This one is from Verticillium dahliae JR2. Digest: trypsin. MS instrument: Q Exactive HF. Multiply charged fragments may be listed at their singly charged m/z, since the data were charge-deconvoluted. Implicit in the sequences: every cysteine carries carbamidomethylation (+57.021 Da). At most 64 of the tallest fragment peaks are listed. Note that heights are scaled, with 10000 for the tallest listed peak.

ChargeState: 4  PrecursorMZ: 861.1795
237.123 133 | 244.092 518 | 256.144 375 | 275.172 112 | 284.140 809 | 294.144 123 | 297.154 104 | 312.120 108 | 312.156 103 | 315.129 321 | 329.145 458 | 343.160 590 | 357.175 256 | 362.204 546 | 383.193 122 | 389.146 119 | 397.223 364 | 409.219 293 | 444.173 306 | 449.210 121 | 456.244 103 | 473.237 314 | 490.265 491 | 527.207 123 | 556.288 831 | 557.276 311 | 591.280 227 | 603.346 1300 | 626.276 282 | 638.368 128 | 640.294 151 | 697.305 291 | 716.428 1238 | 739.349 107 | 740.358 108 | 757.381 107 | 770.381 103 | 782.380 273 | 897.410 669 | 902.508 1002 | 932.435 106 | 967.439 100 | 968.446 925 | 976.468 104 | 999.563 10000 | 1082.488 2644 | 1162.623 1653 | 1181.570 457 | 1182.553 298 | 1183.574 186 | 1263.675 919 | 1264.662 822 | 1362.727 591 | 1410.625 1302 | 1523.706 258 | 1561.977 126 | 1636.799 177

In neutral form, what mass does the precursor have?
The calculation (m/z − 1.00728) × 4 returns 3440.689 Da.

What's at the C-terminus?
Lysine, written K.

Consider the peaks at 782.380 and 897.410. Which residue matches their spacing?
The gap amounts to 115.030; the matching residue is aspartate (D) at residue mass 115.027.

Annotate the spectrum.
275.172 y3 | 362.204 y4 | 490.265 y5 | 603.346 y6 | 716.428 y7 | 902.508 y8 | 999.563 y9 | 1162.623 y10 | 1263.675 y11 | 1362.727 y12 | 409.219 b4 | 556.288 b5 | 782.380 b7 | 897.410 b8 | 449.210 b8++ | 968.446 b9 | 1082.488 b10 | 1181.570 b11 | 591.280 b11++ | 1410.625 b13 | 1523.706 b14 | 1636.799 b15 | 473.237 y5-NH3 | 237.123 y5-NH3++ | 697.305 b13-NH3++ | 967.439 b18-NH3++ | 244.092 internal DQ | 256.144 internal PW-CO | 284.140 internal PW | 315.129 internal DQA | 329.145 internal VND | 343.160 internal NDI | 357.175 internal LDQ | 397.223 internal PWL | 444.173 internal DQAE | 456.244 internal NDIL | 527.207 internal PEDAN | 626.276 internal PEDANV | 638.368 internal PWLLQ

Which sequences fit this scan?
- ASLHFPEDANVNDILDQAEVTYPWLLQSGAK (99%)

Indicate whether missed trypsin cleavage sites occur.
Count: 0.

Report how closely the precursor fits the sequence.
Referenced to the computed m/z of 861.1795, the error is 0.0 ppm.

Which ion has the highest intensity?
That's y9 at m/z 999.563, in other words the last 9 residues (PWLLQSGAK), charge 1+.